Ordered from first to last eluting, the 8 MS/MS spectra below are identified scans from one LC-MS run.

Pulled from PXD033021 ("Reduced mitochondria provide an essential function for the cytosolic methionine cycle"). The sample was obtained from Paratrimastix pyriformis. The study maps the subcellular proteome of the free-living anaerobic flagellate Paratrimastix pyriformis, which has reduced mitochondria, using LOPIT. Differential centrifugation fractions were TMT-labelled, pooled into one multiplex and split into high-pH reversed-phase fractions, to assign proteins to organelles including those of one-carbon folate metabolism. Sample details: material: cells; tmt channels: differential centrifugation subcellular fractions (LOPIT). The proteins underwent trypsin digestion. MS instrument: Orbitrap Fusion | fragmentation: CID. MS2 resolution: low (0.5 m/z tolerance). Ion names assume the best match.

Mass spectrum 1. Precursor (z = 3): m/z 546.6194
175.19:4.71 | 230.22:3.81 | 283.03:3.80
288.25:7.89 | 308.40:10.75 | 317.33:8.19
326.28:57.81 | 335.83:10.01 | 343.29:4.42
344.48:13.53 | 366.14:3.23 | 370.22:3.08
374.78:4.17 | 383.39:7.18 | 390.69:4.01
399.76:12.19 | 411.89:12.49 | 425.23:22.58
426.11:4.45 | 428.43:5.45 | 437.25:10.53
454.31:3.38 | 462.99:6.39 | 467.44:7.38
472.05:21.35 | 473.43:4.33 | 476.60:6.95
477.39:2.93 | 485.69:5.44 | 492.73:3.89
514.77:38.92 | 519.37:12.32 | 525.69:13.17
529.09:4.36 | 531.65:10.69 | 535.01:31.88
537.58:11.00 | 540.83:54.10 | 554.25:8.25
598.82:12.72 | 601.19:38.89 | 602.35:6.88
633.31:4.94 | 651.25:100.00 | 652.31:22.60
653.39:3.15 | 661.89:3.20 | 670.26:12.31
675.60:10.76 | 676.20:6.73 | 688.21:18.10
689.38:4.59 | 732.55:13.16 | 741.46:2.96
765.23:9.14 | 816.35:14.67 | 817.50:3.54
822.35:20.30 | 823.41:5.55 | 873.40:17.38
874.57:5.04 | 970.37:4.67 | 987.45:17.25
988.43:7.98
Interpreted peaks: 175.19 y1, 288.25 y2, 425.23 y3, 554.25 y4, 651.25 y5, 326.28 y5++, 765.23 y6, 822.35 y7, 411.89 y7++, 519.37 y9++, 343.29 b1, 601.19 b3, 688.21 b4, 816.35 b5, 873.40 b6, 437.25 b6++, 987.45 b7, 675.60 b10++, 732.55 b11++, 633.31 y5-H2O, 454.31 b2-H2O, 670.26 b4-H2O, 970.37 b7-NH3, 540.83 p-H2O+++, 426.11 y3 isotope, 602.35 b3 isotope, 652.31 y5 isotope, 689.38 b4 isotope, 817.50 b5 isotope, 823.41 y7 isotope, 874.57 b6 isotope, 988.43 b7 isotope
Match: [TMT6plex]-LEESQGNPEHIR
Confidence in the match: 99%

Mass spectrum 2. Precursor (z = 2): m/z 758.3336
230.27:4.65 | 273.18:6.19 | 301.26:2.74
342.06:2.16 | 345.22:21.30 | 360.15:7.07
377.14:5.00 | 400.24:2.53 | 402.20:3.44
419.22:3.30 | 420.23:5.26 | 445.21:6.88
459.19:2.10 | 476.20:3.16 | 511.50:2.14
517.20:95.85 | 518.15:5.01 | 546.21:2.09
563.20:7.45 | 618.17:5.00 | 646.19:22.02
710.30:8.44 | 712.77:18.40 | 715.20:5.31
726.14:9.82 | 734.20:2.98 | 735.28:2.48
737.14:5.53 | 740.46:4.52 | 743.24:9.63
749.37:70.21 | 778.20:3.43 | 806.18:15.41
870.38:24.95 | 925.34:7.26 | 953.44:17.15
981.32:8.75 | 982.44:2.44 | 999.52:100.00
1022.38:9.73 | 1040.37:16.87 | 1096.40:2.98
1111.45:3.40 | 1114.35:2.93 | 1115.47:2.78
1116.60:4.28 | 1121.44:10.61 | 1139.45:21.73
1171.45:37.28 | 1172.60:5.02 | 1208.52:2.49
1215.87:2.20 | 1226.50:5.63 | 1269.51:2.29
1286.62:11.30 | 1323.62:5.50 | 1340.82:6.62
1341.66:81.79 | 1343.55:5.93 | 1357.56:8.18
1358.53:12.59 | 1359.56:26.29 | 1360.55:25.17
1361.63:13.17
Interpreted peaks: 377.14 y3, 476.20 y4, 563.20 y5, 710.30 y6, 870.38 y7, 999.52 y8, 1114.35 y9, 1171.45 y10, 345.22 b1, 402.20 b2, 517.20 b3, 646.19 b4, 806.18 b5, 953.44 b6, 1040.37 b7, 1139.45 b8, 1226.50 b9, 1341.66 b10, 360.15 y3-NH3, 459.19 y4-NH3, 546.21 y5-NH3, 981.32 y8-H2O, 1096.40 y9-H2O, 1022.38 b7-H2O, 1121.44 b8-H2O, 1208.52 b9-H2O, 1323.62 b10-H2O, 925.34 a6, 1111.45 a8, 749.37 p-H2O++, 518.15 b3 isotope, 1172.60 y10 isotope
Match: [TMT6plex]-DGDEC[Carbamidomethyl]FSVSDR
Confidence in the match: 99%

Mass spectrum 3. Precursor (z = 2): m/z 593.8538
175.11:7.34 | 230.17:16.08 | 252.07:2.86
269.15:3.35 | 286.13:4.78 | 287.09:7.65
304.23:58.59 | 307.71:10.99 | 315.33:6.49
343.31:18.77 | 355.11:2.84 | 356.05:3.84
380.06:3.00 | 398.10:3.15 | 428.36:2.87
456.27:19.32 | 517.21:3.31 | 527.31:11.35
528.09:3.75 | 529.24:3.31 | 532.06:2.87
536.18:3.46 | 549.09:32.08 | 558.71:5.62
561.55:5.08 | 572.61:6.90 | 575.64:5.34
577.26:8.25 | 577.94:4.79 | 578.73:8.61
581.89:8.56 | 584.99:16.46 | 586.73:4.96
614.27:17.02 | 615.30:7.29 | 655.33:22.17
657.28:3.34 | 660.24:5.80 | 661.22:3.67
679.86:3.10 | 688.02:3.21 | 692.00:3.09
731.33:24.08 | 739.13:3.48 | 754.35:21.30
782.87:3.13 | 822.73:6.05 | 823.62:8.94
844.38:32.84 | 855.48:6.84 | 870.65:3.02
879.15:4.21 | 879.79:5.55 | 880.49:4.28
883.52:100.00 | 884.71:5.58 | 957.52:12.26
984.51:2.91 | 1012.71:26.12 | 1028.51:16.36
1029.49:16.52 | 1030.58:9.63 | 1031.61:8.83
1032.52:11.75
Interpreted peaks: 175.11 y1, 304.23 y2, 660.24 y5, 731.33 y6, 844.38 y7, 343.31 b1, 456.27 b2, 527.31 b3, 655.33 b4, 754.35 b5, 883.52 b6, 286.13 y2-H2O, 287.09 y2-NH3, 315.33 a1, 428.36 a2, 855.48 a6, 984.51 a7, 584.99 p-H2O++, 884.71 b6 isotope
Match: [TMT6plex]-LIAQVEER
Confidence in the match: 99%

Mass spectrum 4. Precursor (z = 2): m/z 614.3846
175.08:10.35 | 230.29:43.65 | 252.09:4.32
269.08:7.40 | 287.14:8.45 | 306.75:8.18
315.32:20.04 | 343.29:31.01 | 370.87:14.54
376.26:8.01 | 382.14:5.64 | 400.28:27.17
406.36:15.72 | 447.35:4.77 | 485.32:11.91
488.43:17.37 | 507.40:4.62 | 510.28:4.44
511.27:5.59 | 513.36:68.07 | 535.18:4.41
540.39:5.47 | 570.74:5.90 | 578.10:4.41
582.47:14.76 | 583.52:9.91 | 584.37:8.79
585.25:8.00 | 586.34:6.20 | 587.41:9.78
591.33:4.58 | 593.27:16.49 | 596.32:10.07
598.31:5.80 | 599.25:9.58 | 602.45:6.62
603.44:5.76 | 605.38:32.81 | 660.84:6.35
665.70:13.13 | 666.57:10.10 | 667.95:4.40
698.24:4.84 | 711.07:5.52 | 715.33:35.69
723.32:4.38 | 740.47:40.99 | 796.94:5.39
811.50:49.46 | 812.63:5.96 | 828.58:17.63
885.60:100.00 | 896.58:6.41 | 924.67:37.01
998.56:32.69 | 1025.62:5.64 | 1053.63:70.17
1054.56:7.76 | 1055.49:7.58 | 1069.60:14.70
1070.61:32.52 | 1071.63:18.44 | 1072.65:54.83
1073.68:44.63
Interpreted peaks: 175.08 y1, 488.43 y4, 715.33 y6, 828.58 y7, 885.60 y8, 343.29 b1, 400.28 b2, 513.36 b3, 740.47 b5, 811.50 b6, 924.67 b7, 1053.63 b8, 287.14 y2-NH3, 598.31 y5-H2O, 599.25 y5-NH3, 382.14 b2-H2O, 315.32 a1, 485.32 a3, 896.58 a7, 1025.62 a8, 605.38 p-H2O++, 812.63 b6 isotope, 1054.56 b8 isotope
Match: [TMT6plex]-LGLVQALER
Confidence in the match: 99%

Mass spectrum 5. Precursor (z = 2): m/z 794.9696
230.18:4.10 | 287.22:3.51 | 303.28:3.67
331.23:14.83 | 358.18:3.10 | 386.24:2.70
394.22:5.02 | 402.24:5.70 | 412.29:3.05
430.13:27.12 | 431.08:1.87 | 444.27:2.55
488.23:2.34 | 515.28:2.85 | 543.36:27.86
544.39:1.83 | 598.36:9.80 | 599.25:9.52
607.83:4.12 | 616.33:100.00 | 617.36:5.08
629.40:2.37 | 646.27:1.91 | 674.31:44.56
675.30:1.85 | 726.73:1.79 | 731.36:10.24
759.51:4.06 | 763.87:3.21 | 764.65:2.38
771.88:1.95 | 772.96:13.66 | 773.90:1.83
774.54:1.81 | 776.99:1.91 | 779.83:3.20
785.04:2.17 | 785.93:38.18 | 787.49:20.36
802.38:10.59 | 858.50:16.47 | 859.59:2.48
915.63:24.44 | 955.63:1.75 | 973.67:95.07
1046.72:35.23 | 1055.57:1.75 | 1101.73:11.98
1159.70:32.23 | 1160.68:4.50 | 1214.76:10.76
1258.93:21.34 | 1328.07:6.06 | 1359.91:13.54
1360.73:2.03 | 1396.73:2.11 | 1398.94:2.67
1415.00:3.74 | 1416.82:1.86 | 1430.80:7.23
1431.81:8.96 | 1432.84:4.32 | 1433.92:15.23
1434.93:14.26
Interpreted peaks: 488.23 y4, 616.33 y5, 731.36 y6, 802.38 y7, 915.63 y8, 1046.72 y9, 1159.70 y10, 1258.93 y11, 331.23 b1, 430.13 b2, 543.36 b3, 674.31 b4, 787.49 b5, 858.50 b6, 973.67 b7, 1101.73 b8, 1214.76 b9, 1415.00 b11, 358.18 y3-NH3, 598.36 y5-H2O, 412.29 b2-H2O, 955.63 b7-H2O, 1396.73 b11-H2O, 303.28 a1, 402.24 a2, 759.51 a5, 785.93 p-H2O++, 431.08 b2 isotope, 544.39 b3 isotope, 617.36 y5 isotope, 675.30 b4 isotope, 859.59 b6 isotope, 1160.68 y10 isotope
Match: [TMT6plex]-TVLMLADQLISR
Confidence in the match: 99%

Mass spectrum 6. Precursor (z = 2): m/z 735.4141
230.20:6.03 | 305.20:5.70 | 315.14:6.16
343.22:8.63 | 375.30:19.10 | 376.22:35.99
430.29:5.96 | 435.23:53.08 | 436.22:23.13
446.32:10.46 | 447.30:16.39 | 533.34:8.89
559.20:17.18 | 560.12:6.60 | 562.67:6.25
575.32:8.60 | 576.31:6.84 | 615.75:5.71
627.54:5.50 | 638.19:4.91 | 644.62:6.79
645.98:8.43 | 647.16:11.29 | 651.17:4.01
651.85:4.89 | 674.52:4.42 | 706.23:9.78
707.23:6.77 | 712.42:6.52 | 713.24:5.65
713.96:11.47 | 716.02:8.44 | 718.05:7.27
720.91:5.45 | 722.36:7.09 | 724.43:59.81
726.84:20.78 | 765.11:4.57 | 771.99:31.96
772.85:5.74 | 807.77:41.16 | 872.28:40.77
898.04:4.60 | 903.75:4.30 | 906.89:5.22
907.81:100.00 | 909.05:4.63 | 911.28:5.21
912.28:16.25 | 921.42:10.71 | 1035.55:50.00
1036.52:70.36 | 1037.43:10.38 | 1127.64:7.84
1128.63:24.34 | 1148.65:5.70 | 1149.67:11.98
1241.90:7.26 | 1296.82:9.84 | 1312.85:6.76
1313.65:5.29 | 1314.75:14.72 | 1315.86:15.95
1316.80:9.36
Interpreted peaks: 435.23 y3, 911.28 y7, 1127.64 y9, 343.22 b1, 430.29 b2, 559.20 b3, 706.23 b4, 1035.55 b7, 1148.65 b8, 305.20 y2-NH3, 533.34 y4-NH3, 447.30 y7-H2O++, 315.14 a1, 560.12 b3 isotope
Match: [TMT6plex]-LSEFTLDLFR
Confidence in the match: 99%

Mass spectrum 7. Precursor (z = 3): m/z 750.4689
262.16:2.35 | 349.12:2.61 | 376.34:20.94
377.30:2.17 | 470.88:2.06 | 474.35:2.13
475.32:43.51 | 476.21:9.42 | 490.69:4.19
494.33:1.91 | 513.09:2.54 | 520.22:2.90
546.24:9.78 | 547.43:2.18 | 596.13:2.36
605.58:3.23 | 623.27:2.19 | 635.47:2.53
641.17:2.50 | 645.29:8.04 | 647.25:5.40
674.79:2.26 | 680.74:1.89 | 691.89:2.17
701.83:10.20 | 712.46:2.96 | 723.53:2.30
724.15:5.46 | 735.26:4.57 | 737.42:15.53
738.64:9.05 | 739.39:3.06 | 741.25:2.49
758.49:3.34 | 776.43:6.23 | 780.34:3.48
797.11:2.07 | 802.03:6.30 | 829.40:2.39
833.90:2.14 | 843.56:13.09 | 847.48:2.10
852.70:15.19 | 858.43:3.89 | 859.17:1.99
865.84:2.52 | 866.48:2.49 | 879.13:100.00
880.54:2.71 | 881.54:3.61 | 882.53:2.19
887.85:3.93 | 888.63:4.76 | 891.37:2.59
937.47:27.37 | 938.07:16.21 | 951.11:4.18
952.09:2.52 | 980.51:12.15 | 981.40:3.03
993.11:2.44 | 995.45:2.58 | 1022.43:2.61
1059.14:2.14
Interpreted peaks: 376.34 y1, 475.32 y2, 546.24 y3, 776.43 y5, 847.48 y6, 635.47 y10++, 881.54 b6, 980.51 b7, 645.29 b10++, 701.83 b11++, 737.42 b12++, 802.03 b13++, 852.70 b14++, 937.47 b16++, 843.56 b14-H2O++, 879.13 b15-H2O++, 377.30 y1 isotope, 476.21 y2 isotope, 547.43 y3 isotope, 882.53 b6 isotope, 981.40 b7 isotope
Match: [TMT6plex]-DVLPQVVPIVLAETAVK[TMT6plex]
Confidence in the match: 99%

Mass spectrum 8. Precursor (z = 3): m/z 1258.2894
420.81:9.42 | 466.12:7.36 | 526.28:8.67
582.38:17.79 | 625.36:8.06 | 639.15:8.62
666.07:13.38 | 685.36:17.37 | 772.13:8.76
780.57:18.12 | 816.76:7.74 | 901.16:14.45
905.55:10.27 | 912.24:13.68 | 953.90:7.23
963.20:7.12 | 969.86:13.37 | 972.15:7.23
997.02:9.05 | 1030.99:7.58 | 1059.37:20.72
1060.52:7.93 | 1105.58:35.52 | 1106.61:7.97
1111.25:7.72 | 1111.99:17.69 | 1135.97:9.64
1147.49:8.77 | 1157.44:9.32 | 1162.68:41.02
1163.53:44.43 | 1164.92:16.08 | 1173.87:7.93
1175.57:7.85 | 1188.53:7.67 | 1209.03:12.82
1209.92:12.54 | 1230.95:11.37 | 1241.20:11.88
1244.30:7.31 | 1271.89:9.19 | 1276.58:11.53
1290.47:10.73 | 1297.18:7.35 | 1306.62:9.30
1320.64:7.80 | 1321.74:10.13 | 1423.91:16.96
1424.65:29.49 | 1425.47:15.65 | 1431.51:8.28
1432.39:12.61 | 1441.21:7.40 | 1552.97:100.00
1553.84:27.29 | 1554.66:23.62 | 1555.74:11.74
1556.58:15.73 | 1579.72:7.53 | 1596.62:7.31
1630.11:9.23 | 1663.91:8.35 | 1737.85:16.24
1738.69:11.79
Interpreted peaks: 466.12 y4, 1105.58 y10, 625.36 y12++, 1320.64 y13, 1596.62 y15, 969.86 y18++, 1111.25 y21++, 1175.57 y22++, 685.36 b4, 1163.53 b8, 1276.58 b9, 1423.91 b10, 1552.97 b11, 1306.62 b21++, 1579.72 y15-NH3, 1162.68 y11 or b18++, 1106.61 y10 isotope, 1553.84 b11 isotope
Match: [TMT6plex]-VEQVSLDYLFEPGEELVM[Oxidation]EASGPNDISISGFR
Confidence in the match: 90%